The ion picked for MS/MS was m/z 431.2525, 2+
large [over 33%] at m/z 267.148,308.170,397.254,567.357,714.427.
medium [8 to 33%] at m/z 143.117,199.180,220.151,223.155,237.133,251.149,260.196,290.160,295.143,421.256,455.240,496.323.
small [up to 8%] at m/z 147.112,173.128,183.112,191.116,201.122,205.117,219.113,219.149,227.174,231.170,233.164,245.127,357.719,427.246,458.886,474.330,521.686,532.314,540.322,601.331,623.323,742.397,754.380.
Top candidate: FFAVHLK
Posterior probability: 99%
Elemental formula: C44H64N10O8
Bond coverage: 6 of 6
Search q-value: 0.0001
Protein match: Unconventional myosin-Ib (MYO1B, O43795)
Location: 1046-1052
Neutral mass: 860.490 Da
Interpreted peaks: {"y1": 147.112, "FA-CO internal": 191.116, "FA internal": 219.113, "HL-CO internal": 223.155, "VH internal": 237.133, "HL internal": 251.149, "y2": 260.196, "a2": 267.148, "b2": 295.143, "AVH internal": 308.170, "y6++": 357.719, "y3": 397.254, "AVHL internal": 421.256, "FAVH internal": 455.240, "y4": 496.323, "y5": 567.357, "y6": 714.427}

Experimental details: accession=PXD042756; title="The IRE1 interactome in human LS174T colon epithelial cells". organism=Homo sapiens. Experimental condition: strain: LS174T; material: colon epithelial cell line. Proteolysis: trypsin. MS/MS acquired on Q Exactive. Processing: isotope clusters collapsed and converted to charge 1; other peaks left as measured.